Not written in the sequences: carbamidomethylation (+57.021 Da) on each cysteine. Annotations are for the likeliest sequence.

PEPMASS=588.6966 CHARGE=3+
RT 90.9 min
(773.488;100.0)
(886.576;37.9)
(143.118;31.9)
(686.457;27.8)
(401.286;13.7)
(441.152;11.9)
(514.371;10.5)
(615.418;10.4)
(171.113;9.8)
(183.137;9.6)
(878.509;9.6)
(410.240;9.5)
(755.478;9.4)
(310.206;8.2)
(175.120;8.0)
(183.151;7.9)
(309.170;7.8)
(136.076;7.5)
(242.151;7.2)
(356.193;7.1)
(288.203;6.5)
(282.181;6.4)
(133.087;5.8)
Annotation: {"175.12": "y1 +R", "288.20": "y2 +L", "401.29": "y3 +L", "514.37": "y4 +L", "615.42": "y5 +T", "686.46": "y6 +A", "773.49": "y7 +S", "886.58": "y8 +L", "171.11": "b2 +GI", "242.15": "b3 +A", "356.19": "b4 +N", "878.51": "b9", "755.48": "y7-H2O", "143.12": "a2", "282.18": "internal PIA", "410.24": "internal PIAQ"}
Peptide call: GIANPIAQILSATLLLR
Probability: 99%
Mods: none
Matched intensity: 84%
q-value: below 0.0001
Stretches of unproven order: G1-I2, P5-I9

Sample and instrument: The peptides come from proteins digested with trypsin. Note that the data were acquired on Q Exactive HF with HCD fragmentation.